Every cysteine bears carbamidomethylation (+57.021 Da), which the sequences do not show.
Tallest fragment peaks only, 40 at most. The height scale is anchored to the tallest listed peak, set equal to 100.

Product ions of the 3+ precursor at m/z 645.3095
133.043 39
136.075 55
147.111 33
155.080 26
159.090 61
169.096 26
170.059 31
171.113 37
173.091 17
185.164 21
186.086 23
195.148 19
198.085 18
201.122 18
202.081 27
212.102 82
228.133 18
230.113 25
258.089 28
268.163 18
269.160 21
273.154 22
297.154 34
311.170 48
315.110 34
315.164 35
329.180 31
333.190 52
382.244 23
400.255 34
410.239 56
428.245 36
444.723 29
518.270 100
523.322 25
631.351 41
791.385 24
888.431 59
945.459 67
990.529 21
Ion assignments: [(147.111, "y(1)+ +K"), (333.190, "y(2)+ +W"), (518.270, "y(4)+ +GQ"), (631.351, "y(5)+ +I"), (791.385, "y(6)+ +C"), (888.431, "y(7)+ +P"), (444.723, "y(7)++"), (945.459, "y(8)+ +G"), (171.113, "b(2)+ +LG"), (228.133, "b(3)+ +G"), (329.180, "b(4)+ +T"), (428.245, "b(5)+ +V"), (311.170, "b(4)-H2O+"), (410.239, "b(5)-H2O+"), (523.322, "b(6)-H2O+"), (400.255, "a(5)+"), (155.080, "GP internal"), (186.086, "GQ internal"), (201.122, "TV internal"), (202.081, "SN internal"), (258.089, "PC internal"), (297.154, "LSN-H2O internal"), (315.110, "CGP internal"), (315.164, "LSN internal"), (133.043, "imm C(cam)"), (159.090, "imm W")]
Peptide: LGGTVLSNSCGPCIGQWK
Match probability: 0.99
Modified residues: only the fixed ones; Elemental formula: C82H132N24O26S2; Theoretical neutral mass: 1932.9186 Da; Explained intensity: 72%; Bonds covered: 11 of 17; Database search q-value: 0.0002; Protein match: Aconitate hydratase A (acnA, A0A0K2G845); Measured neutral mass: 1932.907 Da

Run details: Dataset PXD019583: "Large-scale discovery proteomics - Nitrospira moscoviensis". Species sampled: Nitrospira moscoviensis. Sample details: run type: fraction series; strain: M-1; genome: NZ_CP011801.1; material: cells; medium: NOB mineral salts medium with nitrite; setting: membrane bioreactor, steady state; extract: soluble protein fraction, high pH reversed-phase fractionated; fraction: high pH fraction 7. Peptides were generated by digestion with trypsin. Data were collected on Q Exactive.